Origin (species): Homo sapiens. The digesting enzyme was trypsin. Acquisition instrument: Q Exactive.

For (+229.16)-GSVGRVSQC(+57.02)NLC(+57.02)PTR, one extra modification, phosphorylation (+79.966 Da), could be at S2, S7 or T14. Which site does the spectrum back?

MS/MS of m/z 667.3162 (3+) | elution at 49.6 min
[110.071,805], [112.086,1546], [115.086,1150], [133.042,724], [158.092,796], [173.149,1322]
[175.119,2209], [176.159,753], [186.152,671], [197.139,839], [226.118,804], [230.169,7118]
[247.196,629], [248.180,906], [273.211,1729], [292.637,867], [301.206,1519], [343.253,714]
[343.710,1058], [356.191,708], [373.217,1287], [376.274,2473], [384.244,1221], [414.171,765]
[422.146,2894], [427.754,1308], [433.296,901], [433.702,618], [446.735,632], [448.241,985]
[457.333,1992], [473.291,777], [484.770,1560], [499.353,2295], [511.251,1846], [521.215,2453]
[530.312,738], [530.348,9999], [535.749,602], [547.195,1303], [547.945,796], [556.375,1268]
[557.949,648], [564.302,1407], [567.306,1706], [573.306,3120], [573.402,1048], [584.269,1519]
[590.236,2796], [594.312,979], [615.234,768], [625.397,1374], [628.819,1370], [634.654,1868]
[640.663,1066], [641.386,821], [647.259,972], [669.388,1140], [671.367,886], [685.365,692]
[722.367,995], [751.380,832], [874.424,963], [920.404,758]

The site is S7, that is, (+229.16)-GSVGRVS(+79.97)QC(+57.02)NLC(+57.02)PTR. A modification at S7 accounts for b5^2 at 343.710, b3 at 473.291 and b4 at 530.312, whereas one at S2 does not. Putting the modification on S7 matches y3 at 373.217 and y7 at 920.404; putting it on T14 does not.

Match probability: 0.99
Explained peaks: 112.086 -> Imm-R-NH3; 133.042 -> Imm-C(cam); 158.092 -> y1-NH3; 175.119 -> y1; 230.169 -> cleaved tag; 343.710 -> b5^2; 356.191 -> y3-NH3; 373.217 -> y3; 427.754 -> b7-H3PO4^2; 473.291 -> b3; 530.312 -> b4; 628.819 -> b10-H3PO4^2; 634.654 -> precursor-H3PO4^3; 669.388 -> b5-NH3; 685.365 -> b11-H3PO4^2; 920.404 -> y7